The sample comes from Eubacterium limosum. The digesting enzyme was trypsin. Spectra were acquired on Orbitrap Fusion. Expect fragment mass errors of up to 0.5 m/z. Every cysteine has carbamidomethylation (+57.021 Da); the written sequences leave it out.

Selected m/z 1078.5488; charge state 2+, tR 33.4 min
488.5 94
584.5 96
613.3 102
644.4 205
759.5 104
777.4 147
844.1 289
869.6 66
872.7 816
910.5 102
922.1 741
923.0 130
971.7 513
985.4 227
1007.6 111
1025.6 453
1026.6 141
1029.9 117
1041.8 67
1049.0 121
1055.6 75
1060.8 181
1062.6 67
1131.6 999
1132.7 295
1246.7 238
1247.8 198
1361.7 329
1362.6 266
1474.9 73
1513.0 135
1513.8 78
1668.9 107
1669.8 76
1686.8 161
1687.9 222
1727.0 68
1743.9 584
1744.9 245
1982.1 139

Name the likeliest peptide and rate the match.
ITVVGPDIDDPQFDGVDVVR - 99%

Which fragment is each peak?
488.5 (y4); 644.4 (y6); 759.5 (y7); 777.4 (b8-H2O); 844.1 (y15++); 872.7 (y16++); 910.5 (b9); 922.1 (y17++); 971.7 (y18++); 1007.6 (b10-H2O); 1025.6 (b10); 1026.6 (b10 isotope); 1131.6 (y10); 1132.7 (y10 isotope); 1246.7 (y11); 1247.8 (y11 isotope); 1361.7 (y12); 1362.6 (y12 isotope); 1474.9 (y13); 1513.0 (b14); 1513.8 (b14 isotope); 1668.9 (b16); 1686.8 (y15); 1727.0 (y16-NH3); 1743.9 (y16); 1744.9 (y16 isotope); 1982.1 (b19)